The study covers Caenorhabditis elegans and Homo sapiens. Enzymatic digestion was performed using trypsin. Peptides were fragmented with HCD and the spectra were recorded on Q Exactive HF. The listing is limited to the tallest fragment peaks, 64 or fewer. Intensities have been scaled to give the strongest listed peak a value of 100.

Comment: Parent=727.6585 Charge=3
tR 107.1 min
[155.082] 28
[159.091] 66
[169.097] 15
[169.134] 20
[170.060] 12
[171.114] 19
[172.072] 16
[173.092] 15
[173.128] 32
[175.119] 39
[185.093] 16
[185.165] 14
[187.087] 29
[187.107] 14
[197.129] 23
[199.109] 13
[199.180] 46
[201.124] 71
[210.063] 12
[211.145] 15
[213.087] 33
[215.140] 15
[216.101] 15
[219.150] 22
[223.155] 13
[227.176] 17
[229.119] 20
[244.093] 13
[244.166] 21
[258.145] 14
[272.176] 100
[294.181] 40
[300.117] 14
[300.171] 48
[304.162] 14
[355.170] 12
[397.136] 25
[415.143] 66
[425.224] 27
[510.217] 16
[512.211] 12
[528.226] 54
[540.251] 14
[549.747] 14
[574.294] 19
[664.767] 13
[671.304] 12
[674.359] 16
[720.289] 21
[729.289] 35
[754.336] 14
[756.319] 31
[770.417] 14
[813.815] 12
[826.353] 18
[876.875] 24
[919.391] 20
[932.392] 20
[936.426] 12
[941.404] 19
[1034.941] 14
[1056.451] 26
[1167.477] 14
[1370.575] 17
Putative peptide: LWETSGHWQHYSEDMFK
Estimated confidence: almost certain, 98%
Elemental formula: C100H133N25O29S | Calculated mass: 2179.9422 Da | Mass error: +5.3 ppm | Intensity explained: 33% | Protein's organism: Caenorhabditis elegans | Observed mass: 2179.954 Da | Order taken from the database: L1-W2, S5-G6, W8-Q9, S12-E13, F16-K17
Labelled peaks:
a2: 272.176
imm(W): 159.091
b2: 300.171
y2: 294.181
y6: 756.319
y3: 425.224
y8: 1056.451
y14++: 876.875
y15-H2O++: 932.392
y7: 919.391
y15++: 941.404
y13++: 826.353
y10: 1370.575
y4: 540.251
y11++: 754.336
y9-NH3: 1167.477